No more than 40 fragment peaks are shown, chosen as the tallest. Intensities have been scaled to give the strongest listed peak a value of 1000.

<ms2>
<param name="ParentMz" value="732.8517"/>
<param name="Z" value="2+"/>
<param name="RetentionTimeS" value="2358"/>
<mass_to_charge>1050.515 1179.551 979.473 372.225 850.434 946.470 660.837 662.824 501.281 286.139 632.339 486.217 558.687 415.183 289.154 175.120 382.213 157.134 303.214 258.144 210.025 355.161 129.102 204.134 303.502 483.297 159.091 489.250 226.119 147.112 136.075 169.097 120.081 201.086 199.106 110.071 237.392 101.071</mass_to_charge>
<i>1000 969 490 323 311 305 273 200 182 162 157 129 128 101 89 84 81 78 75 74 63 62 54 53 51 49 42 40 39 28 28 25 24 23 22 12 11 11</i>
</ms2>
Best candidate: [+27.9949]-SAVEAEFAEAEKR
Certainty: probable
Also possible: nothing close
Modified residues: formylation on the N-terminus
Molecular formula: C62H97N17O24
Theoretical neutral mass: 1463.6892 Da
Precursor error: -0.3 ppm
Share of listed intensity explained: 62%
Backbone bonds with an ion: 7 of 12
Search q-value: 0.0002
Protein match: PB1 domain-containing protein (CHLRE_10g430501v5, A0A2K3D9U2)
Residues: 435-447
Organism: Chlamydomonas reinhardtii
Observed mass: 1463.689 Da
Annotation: 175.120 y1; 303.214 y2; 632.339 y5; 850.434 y7; 979.473 y8; 1050.515 y9; 1179.551 y10; 286.139 b3; 415.183 b4; 486.217 b5; 258.144 a3; 201.086 internal EA; 120.081 imm. F

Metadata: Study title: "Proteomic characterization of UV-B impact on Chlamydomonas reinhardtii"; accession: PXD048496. Species sampled: Chlamydomonas reinhardtii. Conditions of this sample: material: cells, membrane-enriched pellet; treatment: control (UV-B blocked); time: 16 h; medium: High Salt Medium. Proteolysis: trypsin. Instrument | Q Exactive HF.